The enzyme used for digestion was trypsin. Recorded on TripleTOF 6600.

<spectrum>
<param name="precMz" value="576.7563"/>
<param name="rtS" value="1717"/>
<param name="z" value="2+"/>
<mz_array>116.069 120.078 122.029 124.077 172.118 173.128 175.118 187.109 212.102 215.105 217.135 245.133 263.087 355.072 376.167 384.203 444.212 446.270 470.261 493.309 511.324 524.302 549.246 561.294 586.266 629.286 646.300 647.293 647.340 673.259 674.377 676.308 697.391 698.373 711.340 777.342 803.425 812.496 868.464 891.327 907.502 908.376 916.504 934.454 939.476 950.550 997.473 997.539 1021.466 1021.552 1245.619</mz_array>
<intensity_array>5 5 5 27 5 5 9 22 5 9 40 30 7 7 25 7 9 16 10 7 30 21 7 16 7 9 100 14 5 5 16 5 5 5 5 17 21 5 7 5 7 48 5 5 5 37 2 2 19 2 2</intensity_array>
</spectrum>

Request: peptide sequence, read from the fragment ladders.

Neutral precursor mass: 1151.498 Da, from m/z 576.7563 at charge 2+.

From a start of water plus a proton (19.018), the y ions read from the C-terminal end:
y1 175.118: +156.100 = R
y(n) 549.246: +374.128 = a gap of unknown composition
y(n) 646.300: +97.054 = P
y(n) 777.342: +131.042 = M
y(n) 908.376: +131.034 = M
y(n) 1021.466: +113.090 = L/I
Remaining mass between the last y ion and MH+: 131.04 = M

Take a proton (1.007) as the start and read the b series from the N-terminus:
b2 245.133: +244.126 = perhaps F + P, or L/I + M (order unknown)
b3 376.167: +131.034 = M

Sequence with mass gaps: MLMMP<374.128>R. Any L could be I.

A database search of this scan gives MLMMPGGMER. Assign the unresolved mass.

374.128 = GGME (calculated 374.126)
Its calculated mass is 1151.496 Da, and the precursor gives 1151.498.

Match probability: 99%
Peak labels:
175.118: y(1)
212.102: int PGG
217.135: a(2)
245.133: b(2)
263.087: int MM
376.167: b(3)
549.246: y(5)
646.300: y(6)
777.342: y(7)
908.376: y(8)
1021.466: y(9)